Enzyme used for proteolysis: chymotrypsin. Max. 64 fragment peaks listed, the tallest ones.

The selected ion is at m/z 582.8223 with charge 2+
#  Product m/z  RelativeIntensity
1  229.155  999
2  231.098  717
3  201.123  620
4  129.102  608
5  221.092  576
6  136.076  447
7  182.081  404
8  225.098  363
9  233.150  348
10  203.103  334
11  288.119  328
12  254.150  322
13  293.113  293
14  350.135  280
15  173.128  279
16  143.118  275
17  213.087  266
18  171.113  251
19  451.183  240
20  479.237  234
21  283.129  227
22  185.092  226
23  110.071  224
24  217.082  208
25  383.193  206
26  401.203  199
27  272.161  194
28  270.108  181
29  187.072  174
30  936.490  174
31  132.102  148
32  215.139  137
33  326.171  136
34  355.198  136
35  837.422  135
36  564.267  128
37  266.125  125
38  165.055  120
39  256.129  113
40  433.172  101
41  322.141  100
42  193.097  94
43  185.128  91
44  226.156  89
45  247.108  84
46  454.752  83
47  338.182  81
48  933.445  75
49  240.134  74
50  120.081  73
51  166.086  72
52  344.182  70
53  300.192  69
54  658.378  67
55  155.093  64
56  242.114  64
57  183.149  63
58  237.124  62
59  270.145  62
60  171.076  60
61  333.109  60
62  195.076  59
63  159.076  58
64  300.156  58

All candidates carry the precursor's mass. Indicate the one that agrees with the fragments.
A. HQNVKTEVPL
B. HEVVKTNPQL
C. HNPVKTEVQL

Which one? A, HQNVKTEVPL. Series b and y, matched ions: 6 for A, 1 for B and 1 for C.

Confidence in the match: 95%
Peak annotations: 110.071 = H immonium, 132.102 = y1, 229.155 = y2, 266.125 = b2, 479.237 = b4, 837.422 = b7, 936.490 = b8